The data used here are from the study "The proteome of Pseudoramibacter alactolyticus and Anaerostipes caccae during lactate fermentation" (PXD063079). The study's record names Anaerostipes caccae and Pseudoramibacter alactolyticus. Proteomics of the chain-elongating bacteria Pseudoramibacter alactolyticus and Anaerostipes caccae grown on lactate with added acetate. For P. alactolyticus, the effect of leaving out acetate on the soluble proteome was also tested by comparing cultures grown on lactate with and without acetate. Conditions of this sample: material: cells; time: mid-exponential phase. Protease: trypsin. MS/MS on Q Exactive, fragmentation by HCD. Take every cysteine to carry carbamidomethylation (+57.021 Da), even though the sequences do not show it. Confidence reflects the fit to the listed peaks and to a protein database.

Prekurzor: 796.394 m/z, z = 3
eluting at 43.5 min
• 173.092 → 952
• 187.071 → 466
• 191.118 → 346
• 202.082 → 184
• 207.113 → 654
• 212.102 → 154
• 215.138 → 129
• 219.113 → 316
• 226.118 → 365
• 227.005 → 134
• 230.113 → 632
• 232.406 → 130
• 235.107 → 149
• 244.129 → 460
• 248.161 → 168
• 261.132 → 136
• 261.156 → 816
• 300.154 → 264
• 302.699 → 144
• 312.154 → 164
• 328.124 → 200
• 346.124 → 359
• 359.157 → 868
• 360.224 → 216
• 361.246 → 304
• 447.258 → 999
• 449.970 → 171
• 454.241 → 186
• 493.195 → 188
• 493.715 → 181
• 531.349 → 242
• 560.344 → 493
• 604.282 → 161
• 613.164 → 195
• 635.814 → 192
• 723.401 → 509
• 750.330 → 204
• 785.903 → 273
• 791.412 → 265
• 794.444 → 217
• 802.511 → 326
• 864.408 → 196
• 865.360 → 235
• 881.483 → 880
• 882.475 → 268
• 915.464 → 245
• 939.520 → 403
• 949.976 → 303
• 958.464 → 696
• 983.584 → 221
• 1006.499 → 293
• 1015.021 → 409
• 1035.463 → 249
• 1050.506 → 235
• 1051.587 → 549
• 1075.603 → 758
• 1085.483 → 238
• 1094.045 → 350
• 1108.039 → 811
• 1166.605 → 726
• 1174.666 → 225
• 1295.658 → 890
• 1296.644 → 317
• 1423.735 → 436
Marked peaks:
y2: 261.156
y3: 360.224
y4: 447.258
y5: 560.344
y6: 723.401
y7: 794.444
y8: 881.483
y10: 1051.587
y11: 1166.605
y12: 1295.658
y13: 1423.735
y14++: 785.903
y17++: 958.464
y18++: 1015.021
y20++: 1108.039
b2: 173.092
b3: 230.113
b4: 359.157
y2-NH3: 244.129
y18-NH3++: 1006.499
b3-H2O: 212.102
int. GE: 187.071
int. AY-CO: 207.113
int. AY: 235.107
int. GEI: 300.154
int. SEE: 346.124
int. SEEF: 493.195
Peptide matches:
1. TAGEISEEFKEN(deam)GISAYISVNK: confident
Modified residues: deamidation on N12; Elemental formula: C104H163N25O39; Calculated monoisotopic mass: 2386.1540 Da; Intensity explained: 61%; Bond coverage: 16 of 21; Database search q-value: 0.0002; Protein: Trans-2-enoyl-CoA reductase [NADH] (fabV, B0MCC2); Observed mass: 2386.160 Da; Order not shown by the fragments: T1-A2, S6-E8, G13-I14, N21-K22